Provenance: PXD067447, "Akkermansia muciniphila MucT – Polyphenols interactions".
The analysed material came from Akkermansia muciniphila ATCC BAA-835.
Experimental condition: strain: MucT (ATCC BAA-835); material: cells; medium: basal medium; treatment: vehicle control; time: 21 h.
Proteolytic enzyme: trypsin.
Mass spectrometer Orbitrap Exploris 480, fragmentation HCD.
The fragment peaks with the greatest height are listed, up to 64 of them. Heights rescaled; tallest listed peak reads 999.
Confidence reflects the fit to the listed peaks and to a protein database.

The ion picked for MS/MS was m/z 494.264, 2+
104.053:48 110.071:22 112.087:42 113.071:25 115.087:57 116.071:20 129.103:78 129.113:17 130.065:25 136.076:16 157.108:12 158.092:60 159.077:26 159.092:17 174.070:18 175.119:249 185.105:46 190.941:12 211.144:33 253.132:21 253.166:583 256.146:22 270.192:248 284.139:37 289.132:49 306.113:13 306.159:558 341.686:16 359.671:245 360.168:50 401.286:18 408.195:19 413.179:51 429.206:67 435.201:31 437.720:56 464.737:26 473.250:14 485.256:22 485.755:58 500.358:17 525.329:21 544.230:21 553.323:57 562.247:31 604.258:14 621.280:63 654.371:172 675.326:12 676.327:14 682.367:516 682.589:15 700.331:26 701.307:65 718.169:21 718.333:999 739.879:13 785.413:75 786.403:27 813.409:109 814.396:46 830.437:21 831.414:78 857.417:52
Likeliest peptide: LRPWEMR - confident
Modified residues: none; Molecular formula: C44H70N14O10S; Calculated monoisotopic mass: 986.5120 Da
Peak identities: Imm-M = 104.053, Imm-R-17 = 112.087, Imm-R = 129.113, y1-18 = 157.108, y1-17 = 158.092, Imm-W = 159.092, y1 = 175.119, b2-17 = 253.166, internal-PW-28 = 256.146, b2 = 270.192, internal-PW = 284.139, y2-17 = 289.132, y2 = 306.159, b5(2+) = 341.686, y5(2+) = 359.671, internal-PWE = 413.179, y6-17(2+) = 429.206, y3 = 435.201, y6(2+) = 437.720, prec-18(2+) = 485.256, a4 = 525.329, b4 = 553.323, y4-17 = 604.258, y4 = 621.280, a5 = 654.371, b5 = 682.367, y5-17 = 701.307, y5 = 718.333, a6 = 785.413, b6 = 813.409